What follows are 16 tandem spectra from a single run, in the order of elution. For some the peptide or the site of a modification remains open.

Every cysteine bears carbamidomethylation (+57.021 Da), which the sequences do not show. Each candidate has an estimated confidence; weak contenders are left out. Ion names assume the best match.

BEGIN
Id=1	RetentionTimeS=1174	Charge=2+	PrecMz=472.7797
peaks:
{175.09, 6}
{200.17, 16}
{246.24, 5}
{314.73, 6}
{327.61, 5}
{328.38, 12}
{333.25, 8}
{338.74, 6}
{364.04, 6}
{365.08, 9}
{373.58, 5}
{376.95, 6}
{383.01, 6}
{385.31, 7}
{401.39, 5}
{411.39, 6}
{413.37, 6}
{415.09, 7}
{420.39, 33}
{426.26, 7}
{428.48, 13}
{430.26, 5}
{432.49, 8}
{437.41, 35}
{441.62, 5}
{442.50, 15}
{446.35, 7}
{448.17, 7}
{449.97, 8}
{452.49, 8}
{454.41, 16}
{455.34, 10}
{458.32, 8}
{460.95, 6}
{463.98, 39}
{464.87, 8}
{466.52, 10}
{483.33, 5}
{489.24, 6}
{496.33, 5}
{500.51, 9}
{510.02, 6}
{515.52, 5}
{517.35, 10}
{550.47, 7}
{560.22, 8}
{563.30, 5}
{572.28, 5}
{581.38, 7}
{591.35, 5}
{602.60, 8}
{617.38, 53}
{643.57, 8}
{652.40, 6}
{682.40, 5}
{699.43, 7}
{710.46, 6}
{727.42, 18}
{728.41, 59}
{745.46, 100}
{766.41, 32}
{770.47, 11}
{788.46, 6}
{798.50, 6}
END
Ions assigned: 246.24 y2 +VK, 333.25 y3 +S, 617.38 y6 +GLN, 745.46 y7 +Q, 437.41 y8^2+ +K, 200.17 b2 +AK, 328.38 b3 +Q, 385.31 b4 +G, 699.43 b7 +LNS, 798.50 b8 +V, 430.26 y4-17, 727.42 y7-18, 728.41 y7-17, 428.48 y8-18^2+, 682.40 b7-17, 770.47 a8, 463.98 p-18^2+
Peptide call: AKQGLNSVK
Estimated confidence: 95%
PTMs: none
Monoisotopic mass: 943.5451 Da
Intensity explained: 51%
Bond coverage: 7 of 8

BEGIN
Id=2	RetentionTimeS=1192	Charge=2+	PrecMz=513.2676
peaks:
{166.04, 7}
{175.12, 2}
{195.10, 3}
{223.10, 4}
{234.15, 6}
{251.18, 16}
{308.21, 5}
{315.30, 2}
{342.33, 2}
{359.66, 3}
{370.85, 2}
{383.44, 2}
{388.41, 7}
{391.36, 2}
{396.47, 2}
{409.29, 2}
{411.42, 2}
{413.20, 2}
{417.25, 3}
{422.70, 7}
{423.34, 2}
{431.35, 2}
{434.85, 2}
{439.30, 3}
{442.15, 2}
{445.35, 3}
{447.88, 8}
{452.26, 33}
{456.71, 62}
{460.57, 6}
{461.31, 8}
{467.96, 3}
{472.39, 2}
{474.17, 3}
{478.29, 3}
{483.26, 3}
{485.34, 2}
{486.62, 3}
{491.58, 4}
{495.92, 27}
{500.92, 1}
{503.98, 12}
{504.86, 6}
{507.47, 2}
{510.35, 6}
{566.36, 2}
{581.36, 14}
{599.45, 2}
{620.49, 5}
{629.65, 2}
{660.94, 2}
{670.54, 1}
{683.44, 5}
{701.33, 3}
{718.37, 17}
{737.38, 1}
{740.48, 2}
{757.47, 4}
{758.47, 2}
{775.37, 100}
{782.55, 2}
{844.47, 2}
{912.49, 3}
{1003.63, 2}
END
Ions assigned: 175.12 y1 +R, 409.29 y3 +FS, 510.35 y4 +T, 581.36 y5 +A, 718.37 y6 +H, 775.37 y7 +G, 388.41 y7^2+, 912.49 y8 +H, 456.71 y8^2+, 251.18 b2 +IH, 308.21 b3 +G, 445.35 b4 +H, 701.33 y6-17, 757.47 y7-18, 447.88 y8-18^2+
Peptide call: IHGHATFSR
Estimated confidence: 98%
PTMs: none
Monoisotopic mass: 1024.5203 Da
Intensity explained: 55%
Bond coverage: 7 of 8

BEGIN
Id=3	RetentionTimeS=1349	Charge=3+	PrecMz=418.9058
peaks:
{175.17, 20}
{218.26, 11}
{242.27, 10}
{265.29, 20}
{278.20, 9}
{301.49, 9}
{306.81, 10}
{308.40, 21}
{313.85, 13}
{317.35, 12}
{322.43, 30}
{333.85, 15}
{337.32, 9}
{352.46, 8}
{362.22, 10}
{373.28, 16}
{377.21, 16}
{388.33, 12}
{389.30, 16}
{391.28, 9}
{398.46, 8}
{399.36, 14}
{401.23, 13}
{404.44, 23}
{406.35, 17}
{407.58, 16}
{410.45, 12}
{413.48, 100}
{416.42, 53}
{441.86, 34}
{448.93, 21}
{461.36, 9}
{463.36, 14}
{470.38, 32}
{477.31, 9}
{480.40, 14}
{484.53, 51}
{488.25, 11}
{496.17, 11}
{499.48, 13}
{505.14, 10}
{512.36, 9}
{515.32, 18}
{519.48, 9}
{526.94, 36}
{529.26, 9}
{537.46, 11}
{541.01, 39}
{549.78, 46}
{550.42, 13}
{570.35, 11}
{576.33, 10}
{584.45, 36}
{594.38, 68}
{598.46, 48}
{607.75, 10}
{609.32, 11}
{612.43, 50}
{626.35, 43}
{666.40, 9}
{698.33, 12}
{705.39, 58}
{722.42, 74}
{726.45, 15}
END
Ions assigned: 175.17 y1 +R, 416.42 y4 +GAL, 515.32 y5 +V, 612.43 y6 +P, 306.81 y6^2+, 726.45 y7 +N, 441.86 y8^2+ +R, 499.48 y9^2+ +D, 549.78 y10^2+ +T, 373.28 b3 +RTD, 529.26 b4 +R, 265.29 b4^2+, 322.43 b5^2+ +N, 448.93 b8^2+ +PVG, 484.53 b9^2+ +A, 541.01 b10^2+ +L
Peptide call: RTDRNPVGALR
Estimated confidence: 99%
PTMs: none
Monoisotopic mass: 1253.6953 Da
Intensity explained: 32%
Bond coverage: 10 of 10

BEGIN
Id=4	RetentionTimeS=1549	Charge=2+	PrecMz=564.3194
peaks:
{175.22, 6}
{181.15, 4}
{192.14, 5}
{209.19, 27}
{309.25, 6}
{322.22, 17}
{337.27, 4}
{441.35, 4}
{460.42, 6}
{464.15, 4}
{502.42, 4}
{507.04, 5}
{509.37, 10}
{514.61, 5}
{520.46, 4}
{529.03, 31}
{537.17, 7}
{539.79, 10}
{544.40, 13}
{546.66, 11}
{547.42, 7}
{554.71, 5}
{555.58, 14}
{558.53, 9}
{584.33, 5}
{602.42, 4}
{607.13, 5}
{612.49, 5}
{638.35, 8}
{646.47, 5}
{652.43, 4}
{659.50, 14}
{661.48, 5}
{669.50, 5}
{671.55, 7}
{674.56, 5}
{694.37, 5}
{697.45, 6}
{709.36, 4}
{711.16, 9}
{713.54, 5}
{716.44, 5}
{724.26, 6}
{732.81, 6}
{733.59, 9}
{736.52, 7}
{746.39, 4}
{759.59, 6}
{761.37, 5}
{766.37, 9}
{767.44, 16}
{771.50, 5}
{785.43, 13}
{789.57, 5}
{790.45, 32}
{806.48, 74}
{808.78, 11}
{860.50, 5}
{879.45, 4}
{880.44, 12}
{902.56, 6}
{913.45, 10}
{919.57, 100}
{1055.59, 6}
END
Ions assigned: 175.22 y1 +R, 544.40 y4 +QLK, 659.50 y5 +D, 806.48 y6 +F, 919.57 y7 +I, 460.42 y7^2+, 529.03 y8^2+ +H, 209.19 b2 +AH, 322.22 b3 +I, 584.33 b5 +FD, 902.56 y7-17, 694.37 b6-18, 181.15 a2, 555.58 p-18^2+
Peptide call: AHIFDQLKR
Estimated confidence: 98%
PTMs: none
Monoisotopic mass: 1126.6247 Da
Intensity explained: 48%
Bond coverage: 6 of 8

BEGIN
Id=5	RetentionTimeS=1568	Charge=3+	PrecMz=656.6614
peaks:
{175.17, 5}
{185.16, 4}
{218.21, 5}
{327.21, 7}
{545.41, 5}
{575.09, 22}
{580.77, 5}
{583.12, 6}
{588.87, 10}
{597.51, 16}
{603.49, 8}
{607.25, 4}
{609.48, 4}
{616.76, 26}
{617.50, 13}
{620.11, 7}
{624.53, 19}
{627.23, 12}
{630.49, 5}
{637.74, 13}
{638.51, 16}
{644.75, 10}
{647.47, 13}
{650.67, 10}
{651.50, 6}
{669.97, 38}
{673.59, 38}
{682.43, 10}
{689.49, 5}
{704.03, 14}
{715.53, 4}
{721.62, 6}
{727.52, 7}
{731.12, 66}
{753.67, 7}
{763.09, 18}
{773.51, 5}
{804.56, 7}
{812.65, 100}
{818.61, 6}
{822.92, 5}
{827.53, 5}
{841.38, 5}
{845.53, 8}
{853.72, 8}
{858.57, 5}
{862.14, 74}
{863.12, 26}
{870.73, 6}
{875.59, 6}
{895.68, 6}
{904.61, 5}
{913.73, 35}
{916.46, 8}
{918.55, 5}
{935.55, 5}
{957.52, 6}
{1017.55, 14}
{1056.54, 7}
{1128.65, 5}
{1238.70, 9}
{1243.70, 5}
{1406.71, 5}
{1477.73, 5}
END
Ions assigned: 218.21 y2 +AK, 875.59 y8, 637.74 y12^2+, 673.59 y13^2+ +A, 731.12 y14^2+ +D, 812.65 y15^2+ +Y, 913.73 y17^2+ +TT, 957.52 y9-17, 904.61 y17-18^2+, 603.49 y17-18^3+, 627.23 y18-18^3+, 327.21 b4-18, 588.87 b12-18^2+, 650.67 p-18^3+
Peptide call: AATTYDAGNEVTRESALAK
Estimated confidence: 99%
PTMs: none
Monoisotopic mass: 1966.9596 Da
Intensity explained: 38%
Bond coverage: 7 of 18

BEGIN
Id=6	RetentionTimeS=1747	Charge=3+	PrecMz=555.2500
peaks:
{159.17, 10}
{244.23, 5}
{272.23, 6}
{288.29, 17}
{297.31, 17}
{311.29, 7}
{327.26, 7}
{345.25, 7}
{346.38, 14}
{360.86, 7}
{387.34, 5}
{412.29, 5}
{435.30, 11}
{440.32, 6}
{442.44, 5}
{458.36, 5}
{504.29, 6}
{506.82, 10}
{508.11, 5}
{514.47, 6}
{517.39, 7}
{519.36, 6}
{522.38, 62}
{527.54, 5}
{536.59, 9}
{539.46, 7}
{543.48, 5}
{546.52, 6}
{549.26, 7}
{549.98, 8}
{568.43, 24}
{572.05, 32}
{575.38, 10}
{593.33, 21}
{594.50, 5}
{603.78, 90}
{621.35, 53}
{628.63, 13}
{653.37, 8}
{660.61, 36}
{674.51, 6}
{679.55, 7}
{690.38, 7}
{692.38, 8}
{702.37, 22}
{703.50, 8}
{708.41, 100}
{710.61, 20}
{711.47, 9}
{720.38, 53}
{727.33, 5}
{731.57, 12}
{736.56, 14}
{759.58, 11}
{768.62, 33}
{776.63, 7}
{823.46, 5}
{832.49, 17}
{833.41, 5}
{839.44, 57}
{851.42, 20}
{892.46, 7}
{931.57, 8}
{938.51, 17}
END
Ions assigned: no ion series assigned
Peptide call: no peptide assigned

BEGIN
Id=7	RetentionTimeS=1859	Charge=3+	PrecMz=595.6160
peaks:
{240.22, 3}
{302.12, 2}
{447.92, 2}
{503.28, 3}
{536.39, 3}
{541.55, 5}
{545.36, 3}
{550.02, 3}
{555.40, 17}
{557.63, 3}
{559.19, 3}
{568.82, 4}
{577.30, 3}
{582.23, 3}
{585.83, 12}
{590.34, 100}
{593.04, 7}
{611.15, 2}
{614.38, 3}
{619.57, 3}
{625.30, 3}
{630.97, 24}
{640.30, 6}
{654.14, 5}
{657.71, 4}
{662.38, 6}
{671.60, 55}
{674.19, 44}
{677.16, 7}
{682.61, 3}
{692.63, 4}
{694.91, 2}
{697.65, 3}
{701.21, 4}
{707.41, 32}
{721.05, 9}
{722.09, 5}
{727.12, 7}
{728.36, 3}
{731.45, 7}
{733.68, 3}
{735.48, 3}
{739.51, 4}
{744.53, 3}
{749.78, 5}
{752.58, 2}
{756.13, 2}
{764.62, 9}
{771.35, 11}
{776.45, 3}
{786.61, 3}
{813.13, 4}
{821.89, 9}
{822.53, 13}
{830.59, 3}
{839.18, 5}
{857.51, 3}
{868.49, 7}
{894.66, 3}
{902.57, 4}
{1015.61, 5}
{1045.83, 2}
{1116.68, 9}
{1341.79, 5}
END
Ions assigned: 545.36 y4, 731.45 y5 +W, 868.49 y6 +H, 1015.61 y7 +F, 1116.68 y8 +T, 1341.79 y10 +PQ, 671.60 y10^2+, 764.62 y12^2+ +GE, 821.89 y13^2+ +D, 857.51 y14^2+ +A, 240.22 b3-18
Peptide call: AADGEPQTFHWQIER
Estimated confidence: 98%
PTMs: none
Monoisotopic mass: 1783.8278 Da
Intensity explained: 21%
Bond coverage: 9 of 14

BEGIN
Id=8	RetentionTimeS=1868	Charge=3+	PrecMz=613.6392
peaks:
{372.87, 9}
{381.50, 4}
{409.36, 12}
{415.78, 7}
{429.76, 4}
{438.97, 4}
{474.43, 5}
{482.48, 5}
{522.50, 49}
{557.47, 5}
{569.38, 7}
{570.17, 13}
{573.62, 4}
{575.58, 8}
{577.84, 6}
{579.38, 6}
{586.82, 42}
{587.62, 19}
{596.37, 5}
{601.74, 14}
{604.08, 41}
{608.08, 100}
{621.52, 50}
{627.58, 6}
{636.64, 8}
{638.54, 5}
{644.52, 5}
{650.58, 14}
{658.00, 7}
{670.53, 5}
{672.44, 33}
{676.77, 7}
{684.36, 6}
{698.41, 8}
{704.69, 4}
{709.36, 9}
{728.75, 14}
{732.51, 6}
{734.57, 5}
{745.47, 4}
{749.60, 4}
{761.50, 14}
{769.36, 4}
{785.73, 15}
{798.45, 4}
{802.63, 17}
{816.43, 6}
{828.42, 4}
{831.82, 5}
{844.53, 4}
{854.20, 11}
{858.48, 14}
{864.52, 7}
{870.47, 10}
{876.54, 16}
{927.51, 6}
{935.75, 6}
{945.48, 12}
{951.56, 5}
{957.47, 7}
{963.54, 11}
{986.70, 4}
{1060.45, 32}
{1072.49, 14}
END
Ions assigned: no ion series assigned
Peptide call: none found

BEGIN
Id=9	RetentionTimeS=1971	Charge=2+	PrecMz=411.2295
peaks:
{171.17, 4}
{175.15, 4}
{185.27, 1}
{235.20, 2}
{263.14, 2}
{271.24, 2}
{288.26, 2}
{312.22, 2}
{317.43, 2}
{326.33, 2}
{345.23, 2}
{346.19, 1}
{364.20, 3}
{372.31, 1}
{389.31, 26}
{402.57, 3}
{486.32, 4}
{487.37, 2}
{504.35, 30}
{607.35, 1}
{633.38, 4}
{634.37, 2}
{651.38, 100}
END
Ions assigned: 175.15 y1 +R, 288.26 y2 +I, 389.31 y3 +T, 504.35 y4 +D, 651.38 y5 +F, 326.33 y5^2+, 171.17 b2 +GI, 486.32 y4-18, 633.38 y5-18
Peptide call: GIFDTIR
Estimated confidence: 98%
PTMs: none
Monoisotopic mass: 820.4443 Da
Intensity explained: 87%
Bond coverage: 5 of 6

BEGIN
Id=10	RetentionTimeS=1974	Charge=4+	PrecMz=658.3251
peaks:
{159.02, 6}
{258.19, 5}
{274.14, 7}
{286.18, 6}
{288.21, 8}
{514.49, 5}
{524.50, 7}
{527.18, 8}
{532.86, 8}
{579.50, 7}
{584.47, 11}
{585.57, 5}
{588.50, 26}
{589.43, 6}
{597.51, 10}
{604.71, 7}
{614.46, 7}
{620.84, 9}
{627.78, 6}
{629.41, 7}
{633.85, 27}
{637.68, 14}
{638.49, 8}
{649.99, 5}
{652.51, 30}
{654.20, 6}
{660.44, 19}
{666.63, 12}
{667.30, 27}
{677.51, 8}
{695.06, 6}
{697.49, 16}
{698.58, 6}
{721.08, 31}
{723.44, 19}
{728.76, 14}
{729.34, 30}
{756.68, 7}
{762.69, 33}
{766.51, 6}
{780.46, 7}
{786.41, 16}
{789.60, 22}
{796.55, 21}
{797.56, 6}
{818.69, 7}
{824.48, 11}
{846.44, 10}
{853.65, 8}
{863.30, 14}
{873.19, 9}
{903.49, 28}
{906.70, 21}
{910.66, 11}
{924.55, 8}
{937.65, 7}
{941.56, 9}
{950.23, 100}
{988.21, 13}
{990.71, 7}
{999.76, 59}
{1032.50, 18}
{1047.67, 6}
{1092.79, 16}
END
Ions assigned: no ion series assigned
Peptide call: unknown

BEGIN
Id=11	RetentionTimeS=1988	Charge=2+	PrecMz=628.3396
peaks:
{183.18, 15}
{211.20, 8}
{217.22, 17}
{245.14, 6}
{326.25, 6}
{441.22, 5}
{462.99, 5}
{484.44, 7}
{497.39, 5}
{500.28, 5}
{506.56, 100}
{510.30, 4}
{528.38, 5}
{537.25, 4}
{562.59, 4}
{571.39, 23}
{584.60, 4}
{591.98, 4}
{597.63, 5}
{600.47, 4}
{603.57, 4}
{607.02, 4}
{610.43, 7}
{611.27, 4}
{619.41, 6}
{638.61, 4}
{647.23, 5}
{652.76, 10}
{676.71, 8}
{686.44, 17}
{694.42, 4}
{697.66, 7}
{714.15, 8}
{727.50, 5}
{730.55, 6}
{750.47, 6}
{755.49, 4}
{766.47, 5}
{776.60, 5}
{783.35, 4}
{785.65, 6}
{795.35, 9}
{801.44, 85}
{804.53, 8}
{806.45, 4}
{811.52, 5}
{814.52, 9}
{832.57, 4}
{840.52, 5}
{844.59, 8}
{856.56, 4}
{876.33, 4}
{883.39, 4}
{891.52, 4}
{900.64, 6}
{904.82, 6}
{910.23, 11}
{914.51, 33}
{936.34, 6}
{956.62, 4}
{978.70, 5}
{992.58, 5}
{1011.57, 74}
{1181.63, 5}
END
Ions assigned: 484.44 y4, 571.39 y5 +S, 686.44 y6 +D, 801.44 y7 +D, 914.51 y8 +I, 1011.57 y9 +P, 506.56 y9^2+, 245.14 b2 +MI, 783.35 y7-18, 217.22 a2, 619.41 p-18^2+
Peptide call: MIPIDDSPIVR
Estimated confidence: 98%
PTMs: none
Monoisotopic mass: 1254.6642 Da
Intensity explained: 56%
Bond coverage: 6 of 10

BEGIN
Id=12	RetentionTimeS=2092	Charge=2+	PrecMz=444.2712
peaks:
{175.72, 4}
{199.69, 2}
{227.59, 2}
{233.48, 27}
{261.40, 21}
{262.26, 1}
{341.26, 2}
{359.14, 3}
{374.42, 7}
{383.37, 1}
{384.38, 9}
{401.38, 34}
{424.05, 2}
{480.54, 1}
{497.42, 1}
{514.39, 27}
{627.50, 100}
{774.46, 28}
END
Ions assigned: 401.38 y3 +PER, 514.39 y4 +I, 627.50 y5 +L, 774.46 y6 +F, 261.40 b2 +LF, 374.42 b3 +L, 384.38 y3-17, 233.48 a2
Peptide call: LFLIPER
Estimated confidence: 90%
PTMs: none
Monoisotopic mass: 886.5276 Da
Intensity explained: 93%
Bond coverage: 4 of 6

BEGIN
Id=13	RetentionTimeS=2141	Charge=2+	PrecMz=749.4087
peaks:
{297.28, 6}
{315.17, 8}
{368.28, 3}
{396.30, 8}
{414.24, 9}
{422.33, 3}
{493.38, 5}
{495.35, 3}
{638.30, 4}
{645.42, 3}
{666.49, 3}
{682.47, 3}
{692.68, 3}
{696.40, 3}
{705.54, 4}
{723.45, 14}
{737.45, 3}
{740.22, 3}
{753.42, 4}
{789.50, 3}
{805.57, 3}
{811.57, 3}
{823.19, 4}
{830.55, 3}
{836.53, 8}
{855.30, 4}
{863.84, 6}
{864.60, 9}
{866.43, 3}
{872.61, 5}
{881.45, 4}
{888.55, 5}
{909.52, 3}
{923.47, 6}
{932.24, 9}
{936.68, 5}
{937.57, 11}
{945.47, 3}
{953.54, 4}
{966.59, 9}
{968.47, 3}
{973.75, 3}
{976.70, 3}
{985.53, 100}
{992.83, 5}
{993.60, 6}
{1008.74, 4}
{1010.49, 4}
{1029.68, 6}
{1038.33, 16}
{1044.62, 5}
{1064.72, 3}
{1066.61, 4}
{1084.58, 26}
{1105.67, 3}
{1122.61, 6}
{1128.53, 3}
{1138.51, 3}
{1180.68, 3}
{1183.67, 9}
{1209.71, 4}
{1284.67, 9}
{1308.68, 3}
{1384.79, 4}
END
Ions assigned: 645.42 y5, 888.55 y7 +GW, 985.53 y8 +P, 493.38 y8^2+, 1084.58 y9 +V, 1183.67 y10 +V, 1284.67 y11 +T, 315.17 b3 +VNT, 414.24 b4 +V, 968.47 y8-17, 1066.61 y9-18, 297.28 b3-18, 396.30 b4-18, 495.35 b5-18, 836.53 b8-17
Peptide call: VNTVVPGWVEIER
Estimated confidence: 95%
PTMs: none
Monoisotopic mass: 1496.7987 Da
Intensity explained: 47%
Bond coverage: 6 of 12

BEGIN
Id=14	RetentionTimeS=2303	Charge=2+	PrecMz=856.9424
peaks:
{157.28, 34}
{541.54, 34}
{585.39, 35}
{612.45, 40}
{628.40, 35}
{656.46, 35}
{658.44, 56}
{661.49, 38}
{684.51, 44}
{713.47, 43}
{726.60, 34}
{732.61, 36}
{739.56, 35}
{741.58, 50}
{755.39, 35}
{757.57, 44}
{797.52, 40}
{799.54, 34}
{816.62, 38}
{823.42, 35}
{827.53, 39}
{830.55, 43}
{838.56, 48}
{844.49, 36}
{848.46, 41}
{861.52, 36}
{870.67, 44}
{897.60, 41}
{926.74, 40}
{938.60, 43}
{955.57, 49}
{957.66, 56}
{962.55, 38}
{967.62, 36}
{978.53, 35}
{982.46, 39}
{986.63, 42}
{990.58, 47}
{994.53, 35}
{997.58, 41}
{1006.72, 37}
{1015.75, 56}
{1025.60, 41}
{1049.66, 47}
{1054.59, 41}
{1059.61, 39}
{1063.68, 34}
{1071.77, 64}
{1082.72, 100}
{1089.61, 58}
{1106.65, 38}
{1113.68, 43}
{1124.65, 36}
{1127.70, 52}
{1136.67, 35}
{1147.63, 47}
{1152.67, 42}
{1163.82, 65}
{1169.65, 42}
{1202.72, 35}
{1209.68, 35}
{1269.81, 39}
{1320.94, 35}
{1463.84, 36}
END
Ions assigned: no ion series assigned
Peptide call: unidentified

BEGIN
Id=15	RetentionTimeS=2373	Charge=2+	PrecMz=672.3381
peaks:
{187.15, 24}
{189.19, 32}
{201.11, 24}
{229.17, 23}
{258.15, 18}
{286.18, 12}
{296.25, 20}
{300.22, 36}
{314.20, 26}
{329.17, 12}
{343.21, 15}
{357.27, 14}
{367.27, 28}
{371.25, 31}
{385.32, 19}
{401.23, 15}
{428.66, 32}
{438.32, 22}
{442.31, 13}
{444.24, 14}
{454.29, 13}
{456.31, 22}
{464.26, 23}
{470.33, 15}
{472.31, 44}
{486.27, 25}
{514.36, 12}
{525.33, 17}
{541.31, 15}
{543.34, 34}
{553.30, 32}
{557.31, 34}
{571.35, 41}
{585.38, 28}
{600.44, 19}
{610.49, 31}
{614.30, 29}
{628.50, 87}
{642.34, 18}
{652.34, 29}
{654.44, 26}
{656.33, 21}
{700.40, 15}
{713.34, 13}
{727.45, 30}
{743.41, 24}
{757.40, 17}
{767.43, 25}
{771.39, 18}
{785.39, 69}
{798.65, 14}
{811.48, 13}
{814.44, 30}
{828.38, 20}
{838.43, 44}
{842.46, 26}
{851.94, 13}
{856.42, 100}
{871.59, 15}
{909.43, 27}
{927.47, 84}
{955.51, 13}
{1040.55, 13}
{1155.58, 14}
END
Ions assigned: 189.19 y2 +AV, 201.11 b2 +EA, 314.20 b3 +I, 385.32 b4 +A, 456.31 b5 +A, 571.35 b6 +D, 785.39 b8 +VD, 856.42 b9 +A, 927.47 b10 +A, 1040.55 b11 +L, 1155.58 b12 +D, 470.33 y5-18, 541.31 y6-18, 656.33 y7-18, 296.25 b3-18, 367.27 b4-18, 438.32 b5-18, 553.30 b6-18, 652.34 b7-18, 767.43 b8-18, 838.43 b9-18, 909.43 b10-18, 357.27 a4, 543.34 a6, 642.34 a7, 757.40 a8, 828.38 a9, 286.18 a3 or y3-18
Peptide call: EAIAADVDAALDAV
Estimated confidence: 99%
PTMs: none
Monoisotopic mass: 1342.6616 Da
Intensity explained: 50%
Bond coverage: 10 of 13

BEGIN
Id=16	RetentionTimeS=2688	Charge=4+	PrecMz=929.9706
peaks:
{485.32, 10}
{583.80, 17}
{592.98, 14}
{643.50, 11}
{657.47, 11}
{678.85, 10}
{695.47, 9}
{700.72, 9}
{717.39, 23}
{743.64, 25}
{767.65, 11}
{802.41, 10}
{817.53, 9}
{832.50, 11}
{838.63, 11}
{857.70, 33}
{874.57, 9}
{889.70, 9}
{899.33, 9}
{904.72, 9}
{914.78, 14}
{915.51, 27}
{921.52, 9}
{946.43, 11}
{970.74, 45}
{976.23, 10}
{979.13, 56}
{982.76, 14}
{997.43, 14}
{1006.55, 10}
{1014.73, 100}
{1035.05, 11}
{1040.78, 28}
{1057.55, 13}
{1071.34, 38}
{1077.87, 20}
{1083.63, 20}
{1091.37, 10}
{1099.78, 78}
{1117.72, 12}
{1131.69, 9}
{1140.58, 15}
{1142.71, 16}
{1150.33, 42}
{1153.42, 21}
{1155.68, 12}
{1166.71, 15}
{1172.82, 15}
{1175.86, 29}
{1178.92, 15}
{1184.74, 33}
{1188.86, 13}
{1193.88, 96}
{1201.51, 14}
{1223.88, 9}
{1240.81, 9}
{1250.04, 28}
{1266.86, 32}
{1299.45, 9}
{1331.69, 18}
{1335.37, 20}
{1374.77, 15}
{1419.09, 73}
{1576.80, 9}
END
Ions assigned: 857.70 y8, 970.74 y9 +L, 1142.71 y11 +AT, 1331.69 y27^2+, 700.72 b13^2+, 997.43 b19^2+, 1175.86 b23^2+
Peptide call: IVTIHECDSGEASSATTPHPATSPKATLAIFQPPGK
Estimated confidence: 90%
PTMs: only the fixed ones
Monoisotopic mass: 3715.8516 Da
Intensity explained: 12%
Bond coverage: 7 of 35

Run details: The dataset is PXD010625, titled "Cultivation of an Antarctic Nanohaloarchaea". Sample details: run type: fraction series; organism: Candidatus Nanohaloarchaeum antarcticus with Halorubrum lacusprofundi (enrichment co-culture); material: cells (whole cell protein extract); extract: SDS-PAGE gel slice, in-gel trypsin digest; fraction: gel slice below 52 kDa. The proteins had been digested by trypsin. Acquisition was done on Orbitrap Fusion Lumos. Expect fragment mass errors of up to 0.5 m/z.